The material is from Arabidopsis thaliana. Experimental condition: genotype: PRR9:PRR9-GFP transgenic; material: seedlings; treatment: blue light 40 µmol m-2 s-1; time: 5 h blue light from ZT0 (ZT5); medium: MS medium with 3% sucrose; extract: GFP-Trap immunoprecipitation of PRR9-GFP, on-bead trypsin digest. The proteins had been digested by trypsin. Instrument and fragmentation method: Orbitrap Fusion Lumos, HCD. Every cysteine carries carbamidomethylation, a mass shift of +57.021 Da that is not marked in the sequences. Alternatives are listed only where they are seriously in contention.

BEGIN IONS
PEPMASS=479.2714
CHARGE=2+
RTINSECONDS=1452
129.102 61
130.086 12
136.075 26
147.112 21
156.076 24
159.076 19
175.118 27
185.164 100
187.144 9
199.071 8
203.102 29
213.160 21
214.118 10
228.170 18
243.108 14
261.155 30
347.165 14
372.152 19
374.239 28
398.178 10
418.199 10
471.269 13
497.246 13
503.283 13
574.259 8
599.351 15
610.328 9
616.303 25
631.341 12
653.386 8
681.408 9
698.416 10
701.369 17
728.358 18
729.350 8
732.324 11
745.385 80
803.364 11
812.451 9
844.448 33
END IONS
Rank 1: IVNQELGGK - confident
Modified residues: none | Precursor error: -0.9 ppm | Intensity explained: 57% | Bond coverage: 7 of 8 | Order taken from the database: none
Interpreted peaks: y1-18 129.10, y1-17 130.09, y1 147.11, a2 185.16, b2 213.16, int VN 214.12, int NQ 243.11, y3 261.16, int NQE 372.15, y4 374.24, y5 503.28, y6 631.34, y7-17 728.36, y7 745.39, y8 844.45